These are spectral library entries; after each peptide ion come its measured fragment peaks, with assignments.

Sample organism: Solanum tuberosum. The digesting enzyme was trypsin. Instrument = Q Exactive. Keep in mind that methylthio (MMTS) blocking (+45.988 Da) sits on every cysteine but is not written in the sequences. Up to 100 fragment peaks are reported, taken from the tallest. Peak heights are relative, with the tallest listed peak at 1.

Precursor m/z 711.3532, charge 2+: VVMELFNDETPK
101.081: 0.045
102.056: 0.063 [E immonium]
104.054: 0.186 [M immonium]
110.073: 0.131
115.085: 0.031
120.082: 0.362 [F immonium]
129.100: 0.244
130.073: 0.201
132.082: 0.043
136.077: 0.105
141.095: 0.041
143.104: 0.031
147.108: 0.181
155.111: 0.062
157.104: 0.120
159.092: 0.205
167.087: 0.026
169.112: 0.111
170.067: 0.053
171.149: 0.789 [a2+]
173.111: 0.054
175.115: 0.051
183.118: 0.054
185.110: 0.135
187.119: 0.079
188.063: 0.032
197.126: 0.076
199.144: 0.524 [b2+]
200.108: 0.025
201.120: 0.146
203.114: 0.067
209.106: 0.025
213.127: 0.055
215.128: 0.087
217.101: 0.035
226.144: 0.073
227.112: 0.027
228.133: 0.037
229.117: 0.090
230.076: 0.028
231.114: 0.062
233.115: 0.175
235.107: 0.036
240.135: 0.031
242.143: 0.039
243.126: 0.063
244.160: 0.306
245.116: 1.000
249.107: 0.025
258.145: 0.041
260.174: 0.084
261.098: 0.334
262.152: 0.065
267.134: 0.029
271.127: 0.052
272.168: 0.037
275.168: 0.027
284.110: 0.034
285.163: 0.059
298.151: 0.029
299.165: 0.038
300.119: 0.027
301.139: 0.164
327.192: 0.025
330.187: 0.052 [b3+]
332.146: 0.104
345.211: 0.114 [y3+]
358.163: 0.070
359.178: 0.037
360.156: 0.082 [internal VME]
372.165: 0.068
374.175: 0.096 [internal MEL]
431.238: 0.030
456.248: 0.041 [y4-H2O+]
459.222: 0.066 [b4+]
471.229: 0.031
473.240: 0.027 [y8-H2O++]
474.257: 0.066 [y4+]
501.210: 0.062
568.247: 0.030
586.260: 0.034
589.288: 0.042 [y5+]
620.282: 0.033
648.276: 0.043
703.324: 0.136 [y6+]
718.384: 0.027
721.324: 0.027
731.311: 0.085
749.323: 0.106
832.381: 0.032 [y7-H2O+]
849.424: 0.041
850.397: 0.246 [y7+]
892.445: 0.026
945.454: 0.070 [y8-H2O+]
947.486: 0.098
963.478: 0.178 [y8+]
1048.527: 0.053
1074.507: 0.034 [y9-H2O+]
1092.518: 0.120 [y9+]
1223.561: 0.166 [y10+]
Posterior probability: 99%